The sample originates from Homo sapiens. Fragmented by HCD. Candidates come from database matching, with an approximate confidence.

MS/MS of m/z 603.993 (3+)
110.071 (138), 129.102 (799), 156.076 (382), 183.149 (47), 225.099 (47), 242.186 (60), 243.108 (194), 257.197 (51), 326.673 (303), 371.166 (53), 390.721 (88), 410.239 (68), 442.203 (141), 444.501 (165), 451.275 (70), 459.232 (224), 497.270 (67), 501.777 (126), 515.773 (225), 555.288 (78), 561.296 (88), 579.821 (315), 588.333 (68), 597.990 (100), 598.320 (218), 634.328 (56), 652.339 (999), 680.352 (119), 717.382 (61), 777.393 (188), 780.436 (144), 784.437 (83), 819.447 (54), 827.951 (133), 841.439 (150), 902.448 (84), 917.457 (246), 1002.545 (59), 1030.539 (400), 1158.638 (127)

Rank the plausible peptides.
KKGHHEAEIKPLAQSH
Conf.: 99%
Could also be: none close

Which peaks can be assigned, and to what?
{"110.071": "immonium H", "129.102": "b2^2", "156.076": "y1", "225.099": "y2-H2O", "242.186": "internal IK", "243.108": "y2", "257.197": "b2", "326.673": "y6^2", "371.166": "y3", "390.721": "y7^2", "410.239": "internal PLAQ", "442.203": "y4", "451.275": "b4", "459.232": "b8^2", "497.270": "internal PLAQS", "515.773": "b9^2", "555.288": "y5", "561.296": "y15^3", "579.821": "b10^2", "588.333": "b5", "597.990": "precursor-H2O^3", "598.320": "precursor-NH3^3", "634.328": "y6-H2O", "652.339": "y6", "680.352": "y12^2", "717.382": "b6", "777.393": "y14^2", "780.436": "y7", "784.437": "b14^2", "819.447": "b15-NH3^2", "827.951": "b15^2", "841.439": "y15^2", "917.457": "b8", "1002.545": "a9", "1030.539": "b9", "1158.638": "b10"}